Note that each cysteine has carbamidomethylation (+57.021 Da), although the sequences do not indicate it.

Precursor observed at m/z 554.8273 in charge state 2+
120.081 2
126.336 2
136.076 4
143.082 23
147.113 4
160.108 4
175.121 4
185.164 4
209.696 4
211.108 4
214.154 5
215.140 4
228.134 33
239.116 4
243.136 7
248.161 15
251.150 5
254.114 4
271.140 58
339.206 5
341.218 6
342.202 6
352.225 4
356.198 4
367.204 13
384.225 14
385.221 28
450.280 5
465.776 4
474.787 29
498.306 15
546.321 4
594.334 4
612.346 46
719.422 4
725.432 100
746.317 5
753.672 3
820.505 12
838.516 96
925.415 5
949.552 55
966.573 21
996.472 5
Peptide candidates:
1. [Carbamyl]-VQILNIHTK: 0.90
Calculated monoisotopic mass: 1107.6400 Da
Share of listed intensity explained: 84%
Fragment annotation: 143.082 = b1+, 147.113 = y1+, 228.134 = internal-LN, 239.116 = internal-HT, 248.161 = y2+, 251.150 = internal-IH, 254.114 = b2-NH3+, 271.140 = b2+, 341.218 = internal-ILN, 384.225 = b3+, 385.221 = y3+, 474.787 = y8-H2O++, 498.306 = y4+, 546.321 = precursor-NH3++, 612.346 = y5+, 725.432 = y6+, 820.505 = y7-H2O+, 838.516 = y7+, 949.552 = y8-NH3+, 966.573 = y8+

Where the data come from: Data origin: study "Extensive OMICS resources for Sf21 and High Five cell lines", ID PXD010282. Species listed for the study: Spodoptera frugiperda and Trichoplusia ni. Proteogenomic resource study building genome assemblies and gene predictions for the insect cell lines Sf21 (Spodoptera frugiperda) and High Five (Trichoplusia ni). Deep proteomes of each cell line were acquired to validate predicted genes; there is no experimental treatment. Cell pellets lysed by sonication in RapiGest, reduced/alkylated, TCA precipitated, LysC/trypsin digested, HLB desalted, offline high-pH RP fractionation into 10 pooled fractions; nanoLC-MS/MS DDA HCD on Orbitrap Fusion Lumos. Experimental condition: strain: High Five; material: cells; extract: tryptic peptides, high pH reversed-phase prefractionated; method: MaxQuant Andromeda peak list, HCD FTMS. Peptides were generated by digestion with trypsin. Processing: isotope clusters collapsed and converted to charge 1; other peaks left as measured.